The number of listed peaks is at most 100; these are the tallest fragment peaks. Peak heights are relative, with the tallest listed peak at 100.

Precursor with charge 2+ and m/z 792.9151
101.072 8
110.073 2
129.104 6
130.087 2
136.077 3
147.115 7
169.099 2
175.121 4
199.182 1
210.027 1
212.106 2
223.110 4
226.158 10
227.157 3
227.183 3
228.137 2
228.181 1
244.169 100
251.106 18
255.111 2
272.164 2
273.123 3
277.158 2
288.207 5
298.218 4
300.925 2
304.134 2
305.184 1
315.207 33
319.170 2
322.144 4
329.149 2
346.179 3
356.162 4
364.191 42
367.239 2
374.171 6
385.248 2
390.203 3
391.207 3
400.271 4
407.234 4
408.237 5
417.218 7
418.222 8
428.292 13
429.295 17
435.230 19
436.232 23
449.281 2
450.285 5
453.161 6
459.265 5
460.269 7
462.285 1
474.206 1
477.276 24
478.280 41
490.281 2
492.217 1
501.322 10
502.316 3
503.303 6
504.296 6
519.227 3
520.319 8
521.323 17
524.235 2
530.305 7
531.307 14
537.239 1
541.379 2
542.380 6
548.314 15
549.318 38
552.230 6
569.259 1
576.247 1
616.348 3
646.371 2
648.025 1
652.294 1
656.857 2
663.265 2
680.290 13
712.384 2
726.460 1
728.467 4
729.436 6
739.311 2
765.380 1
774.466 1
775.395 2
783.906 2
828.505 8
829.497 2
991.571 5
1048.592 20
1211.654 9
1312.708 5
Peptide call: GSQTYGYVLDTPKR - fairly high
Modified residues: none; Elemental formula: C70H109N19O23; Theoretical neutral mass: 1583.7944 Da; Matched intensity: 15%; Cleavages seen: 10 of 13; Neutral mass: 1583.816 Da
What each peak is:
imm Q: 101.07
imm Y: 136.08
y1: 175.12
b3-H2O: 255.11
b3: 273.12
a4: 346.18
b4-H2O: 356.16
b4: 374.17
y3: 400.27
y4: 501.32
b5-H2O: 519.23
b5: 537.24
b6-H2O: 576.25
y5: 616.35
y11^2+: 656.86
y6: 729.44
b7-H2O: 739.31
p-H2O^2+: 783.91
y7: 828.51
y8: 991.57
y9: 1048.59
y10: 1211.65
y11: 1312.71

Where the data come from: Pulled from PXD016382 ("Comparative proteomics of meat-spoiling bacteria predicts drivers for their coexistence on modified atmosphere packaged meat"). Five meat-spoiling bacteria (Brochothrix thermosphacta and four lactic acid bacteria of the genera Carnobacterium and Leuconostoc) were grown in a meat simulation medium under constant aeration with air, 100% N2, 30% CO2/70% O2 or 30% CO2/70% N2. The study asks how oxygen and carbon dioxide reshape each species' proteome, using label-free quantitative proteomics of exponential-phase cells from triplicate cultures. Sample details: material: bacterial cells; medium: meat simulation medium; time: exponential growth phase. The digestion used trypsin. Instrument: Q Exactive HF-X, HCD.